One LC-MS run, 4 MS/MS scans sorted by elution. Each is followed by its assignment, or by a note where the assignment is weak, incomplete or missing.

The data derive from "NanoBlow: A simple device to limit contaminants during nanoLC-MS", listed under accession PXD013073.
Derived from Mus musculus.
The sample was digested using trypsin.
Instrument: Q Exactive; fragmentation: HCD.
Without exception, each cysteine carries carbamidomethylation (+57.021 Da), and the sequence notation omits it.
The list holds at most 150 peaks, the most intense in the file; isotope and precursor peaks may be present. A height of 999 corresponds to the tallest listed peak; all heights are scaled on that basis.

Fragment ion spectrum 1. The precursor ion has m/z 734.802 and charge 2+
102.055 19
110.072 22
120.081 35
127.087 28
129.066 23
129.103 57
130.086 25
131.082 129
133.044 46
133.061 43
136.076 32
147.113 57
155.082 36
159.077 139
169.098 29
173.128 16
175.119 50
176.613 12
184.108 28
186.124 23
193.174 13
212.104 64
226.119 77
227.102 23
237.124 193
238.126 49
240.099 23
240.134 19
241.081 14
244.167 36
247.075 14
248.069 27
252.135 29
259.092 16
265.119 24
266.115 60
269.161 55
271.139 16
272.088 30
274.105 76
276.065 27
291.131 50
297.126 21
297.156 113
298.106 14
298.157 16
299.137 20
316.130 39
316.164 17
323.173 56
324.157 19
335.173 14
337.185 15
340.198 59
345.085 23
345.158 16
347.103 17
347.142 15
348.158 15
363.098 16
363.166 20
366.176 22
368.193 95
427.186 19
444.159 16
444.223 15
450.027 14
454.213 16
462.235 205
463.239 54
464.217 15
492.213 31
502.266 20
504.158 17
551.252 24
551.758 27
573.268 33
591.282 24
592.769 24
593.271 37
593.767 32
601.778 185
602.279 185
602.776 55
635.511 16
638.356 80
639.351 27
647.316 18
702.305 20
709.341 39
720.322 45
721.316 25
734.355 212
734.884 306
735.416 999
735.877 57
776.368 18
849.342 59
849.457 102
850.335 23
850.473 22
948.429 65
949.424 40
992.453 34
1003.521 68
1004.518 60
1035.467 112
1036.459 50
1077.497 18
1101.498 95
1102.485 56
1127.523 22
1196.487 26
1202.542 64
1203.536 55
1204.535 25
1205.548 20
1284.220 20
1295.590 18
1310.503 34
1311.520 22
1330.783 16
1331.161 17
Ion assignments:
mz,ion
147.113,y1
462.235,y3
591.282,y4
720.322,y5
948.429,y7
1035.467,y8
159.077,b2
274.105,b3
129.103,y1-H2O
130.086,y1-NH3
348.158,y2-NH3
444.223,y3-H2O
573.268,y4-H2O
702.305,y5-H2O
131.082,a2
345.085,internal-DCS-H2O
347.103,internal-ADC
347.142,internal-CSV
363.098,internal-DCS
102.055,imm(E)
133.044,imm(C(cam))
463.239,y3 iso1
949.424,y7 iso1
Best candidate: SADCSVEEEPW(diox)K
Probability correct: 90%

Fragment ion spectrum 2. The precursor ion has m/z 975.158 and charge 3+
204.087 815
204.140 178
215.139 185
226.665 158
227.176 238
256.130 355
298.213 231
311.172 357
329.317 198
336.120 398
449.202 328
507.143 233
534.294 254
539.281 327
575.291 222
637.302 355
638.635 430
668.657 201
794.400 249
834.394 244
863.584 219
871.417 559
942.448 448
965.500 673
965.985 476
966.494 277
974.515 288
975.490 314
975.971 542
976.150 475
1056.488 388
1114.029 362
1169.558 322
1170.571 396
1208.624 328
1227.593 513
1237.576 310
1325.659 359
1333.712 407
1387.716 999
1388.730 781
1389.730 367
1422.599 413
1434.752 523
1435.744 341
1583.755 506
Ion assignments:
mz,ion
637.302,y5
871.417,y7
942.448,y8
1056.488,y9
1169.558,y10
1583.755,y14
1114.029,y20++
1170.571,y21++
1325.659,y24++
1227.593,b12
256.130,b3-H2O
794.400,b8-H2O
311.172,internal-PVN
539.281,internal-PVNID
Best candidate: ATTPVNIDSQ(deam)AQLADDILNAPHPDMFK
Probability correct: 40%
Other possibilities: ATTPVNIDSQAQ(deam)LADDILNAPHPDMFK, probability 40%
The site of the modification is ambiguous.

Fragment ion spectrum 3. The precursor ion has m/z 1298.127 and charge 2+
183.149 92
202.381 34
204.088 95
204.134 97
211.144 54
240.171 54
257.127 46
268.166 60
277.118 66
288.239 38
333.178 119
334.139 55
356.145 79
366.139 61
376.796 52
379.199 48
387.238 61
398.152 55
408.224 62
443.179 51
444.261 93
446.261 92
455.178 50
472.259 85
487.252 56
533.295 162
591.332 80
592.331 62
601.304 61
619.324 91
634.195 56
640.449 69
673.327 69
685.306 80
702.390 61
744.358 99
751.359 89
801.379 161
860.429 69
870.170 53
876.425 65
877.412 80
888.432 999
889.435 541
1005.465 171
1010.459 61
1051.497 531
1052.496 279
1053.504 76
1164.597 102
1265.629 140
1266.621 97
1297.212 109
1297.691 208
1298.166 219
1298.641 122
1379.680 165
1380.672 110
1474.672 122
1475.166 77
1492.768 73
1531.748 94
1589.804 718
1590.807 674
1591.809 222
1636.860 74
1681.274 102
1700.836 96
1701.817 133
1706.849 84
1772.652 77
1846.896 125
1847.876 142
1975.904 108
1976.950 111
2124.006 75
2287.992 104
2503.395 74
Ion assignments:
mz,ion
204.134,y2
333.178,y3
446.261,y4
533.295,y5
888.432,y8
1051.497,y9
1164.597,y10
1265.629,y11
1379.680,y12
1492.768,y13
1589.804,y14
1846.896,y16
472.259,b5
619.324,b6
877.412,b8
1005.465,b9
1706.849,b15
1700.836,y15-NH3
601.304,b6-H2O
444.261,a5
591.332,a6
183.149,internal-PI-CO
211.144,internal-PI
268.166,internal-GPI
277.118,internal-FE
356.145,internal-PEE
443.179,internal-PEES
685.306,internal-PEESLE
744.358,internal-PIFEEQ
592.331,a6 iso1
889.435,y8 iso1
1052.496,y9 iso1
1053.504,y9 iso2
1266.621,y11 iso1
1380.672,y12 iso1
1590.807,y14 iso1
1591.809,y14 iso2
Best candidate: GFGPIFEEQPINTIYPEESLEGK selected as M+1
Probability correct: 75%
Other possibilities: GFGPIFEEQ(deam)PINTIYPEESLEGK, probability 15%
A deamidated peptide is hard to tell from a heavier isotope of the unmodified one.

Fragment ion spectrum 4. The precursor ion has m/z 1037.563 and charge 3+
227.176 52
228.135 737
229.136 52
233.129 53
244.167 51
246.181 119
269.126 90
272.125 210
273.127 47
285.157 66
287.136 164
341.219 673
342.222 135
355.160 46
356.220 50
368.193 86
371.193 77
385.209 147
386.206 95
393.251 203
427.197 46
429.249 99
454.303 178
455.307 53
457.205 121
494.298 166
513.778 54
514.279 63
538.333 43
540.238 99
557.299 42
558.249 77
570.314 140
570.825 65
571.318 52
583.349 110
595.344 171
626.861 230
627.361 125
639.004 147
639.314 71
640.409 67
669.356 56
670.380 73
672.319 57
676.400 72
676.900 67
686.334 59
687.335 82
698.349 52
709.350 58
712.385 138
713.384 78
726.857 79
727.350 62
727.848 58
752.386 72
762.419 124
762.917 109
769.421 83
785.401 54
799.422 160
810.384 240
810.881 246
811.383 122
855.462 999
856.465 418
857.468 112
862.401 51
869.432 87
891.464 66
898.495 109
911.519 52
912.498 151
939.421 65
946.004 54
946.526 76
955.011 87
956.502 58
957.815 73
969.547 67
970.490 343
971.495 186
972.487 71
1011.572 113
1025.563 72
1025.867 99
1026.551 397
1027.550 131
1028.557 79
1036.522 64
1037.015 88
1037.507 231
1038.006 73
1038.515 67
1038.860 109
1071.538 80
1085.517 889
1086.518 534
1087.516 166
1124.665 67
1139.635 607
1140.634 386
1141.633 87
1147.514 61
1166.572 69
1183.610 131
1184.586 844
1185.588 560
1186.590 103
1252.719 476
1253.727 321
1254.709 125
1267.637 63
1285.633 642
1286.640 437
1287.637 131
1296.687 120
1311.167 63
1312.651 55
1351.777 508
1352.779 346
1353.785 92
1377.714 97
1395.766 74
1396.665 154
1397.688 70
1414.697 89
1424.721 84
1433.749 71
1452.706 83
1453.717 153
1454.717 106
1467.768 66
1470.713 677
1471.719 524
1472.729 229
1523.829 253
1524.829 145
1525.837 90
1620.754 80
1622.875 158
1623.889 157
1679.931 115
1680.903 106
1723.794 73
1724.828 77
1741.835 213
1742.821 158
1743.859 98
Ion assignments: nothing assigned
Best candidate: unassigned